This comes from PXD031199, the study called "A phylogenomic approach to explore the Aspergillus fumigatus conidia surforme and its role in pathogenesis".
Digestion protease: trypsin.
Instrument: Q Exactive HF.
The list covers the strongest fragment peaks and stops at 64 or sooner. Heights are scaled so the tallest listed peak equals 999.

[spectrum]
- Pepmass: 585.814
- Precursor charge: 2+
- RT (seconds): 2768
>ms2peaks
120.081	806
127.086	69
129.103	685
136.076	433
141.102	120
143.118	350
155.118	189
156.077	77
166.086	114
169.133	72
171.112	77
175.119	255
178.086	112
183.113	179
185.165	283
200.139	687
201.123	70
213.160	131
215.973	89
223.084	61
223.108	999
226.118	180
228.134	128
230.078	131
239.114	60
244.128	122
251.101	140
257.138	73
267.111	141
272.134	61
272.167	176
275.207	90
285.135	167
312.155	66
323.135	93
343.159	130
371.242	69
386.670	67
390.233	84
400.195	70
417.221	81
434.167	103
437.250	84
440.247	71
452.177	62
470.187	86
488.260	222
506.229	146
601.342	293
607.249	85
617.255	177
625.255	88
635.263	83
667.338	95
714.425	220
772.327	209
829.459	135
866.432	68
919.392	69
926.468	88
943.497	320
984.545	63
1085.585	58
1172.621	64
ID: NINDILAQNR - confident
Chemical formula: C48H83N17O17
Monoisotopic mass: 1169.6153 Da
Share of listed intensity explained: 25%
Order not shown by the fragments: N1-I2, Q8-N9
Identified fragments:
- y1, 175.119
- a2, 200.139
- b2, 228.134
- y2-NH3, 272.134
- internal IND, 343.159
- y3-NH3, 400.195
- y3, 417.221
- y4, 488.260
- y5, 601.342
- y6, 714.425
- y7, 829.459
- y8-NH3, 926.468
- y8, 943.497